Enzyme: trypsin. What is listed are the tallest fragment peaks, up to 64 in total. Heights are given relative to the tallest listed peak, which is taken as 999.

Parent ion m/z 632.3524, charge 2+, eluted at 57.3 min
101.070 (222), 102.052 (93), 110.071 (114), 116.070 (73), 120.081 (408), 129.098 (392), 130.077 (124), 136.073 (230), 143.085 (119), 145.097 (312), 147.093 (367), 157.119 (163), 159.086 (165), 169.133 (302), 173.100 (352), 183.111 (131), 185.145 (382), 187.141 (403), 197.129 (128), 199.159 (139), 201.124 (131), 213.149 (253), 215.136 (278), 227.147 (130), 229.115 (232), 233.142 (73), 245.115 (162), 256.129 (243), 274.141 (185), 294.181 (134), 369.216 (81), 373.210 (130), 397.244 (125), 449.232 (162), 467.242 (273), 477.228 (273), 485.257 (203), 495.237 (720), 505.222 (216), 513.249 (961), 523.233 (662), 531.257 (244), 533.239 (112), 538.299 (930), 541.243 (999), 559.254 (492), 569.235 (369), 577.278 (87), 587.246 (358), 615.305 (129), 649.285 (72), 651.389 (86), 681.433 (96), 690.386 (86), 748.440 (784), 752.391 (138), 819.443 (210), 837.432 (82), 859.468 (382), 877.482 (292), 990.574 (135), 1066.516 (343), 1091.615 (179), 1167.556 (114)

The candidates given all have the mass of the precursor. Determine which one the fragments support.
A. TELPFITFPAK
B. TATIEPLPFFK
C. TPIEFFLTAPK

B
Matched b and y ion counts: 0 for A, 8 for B and 0 for C.

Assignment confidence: 0.99
Ions assigned:
120.081  imm(F)
145.097  a2
256.129  b3-H2O
274.141  b3
294.181  y2
369.216  b4-H2O
538.299  y4
651.389  y5
748.440  y6
859.468  y7-H2O
877.482  y7
990.574  y8
1091.615  y9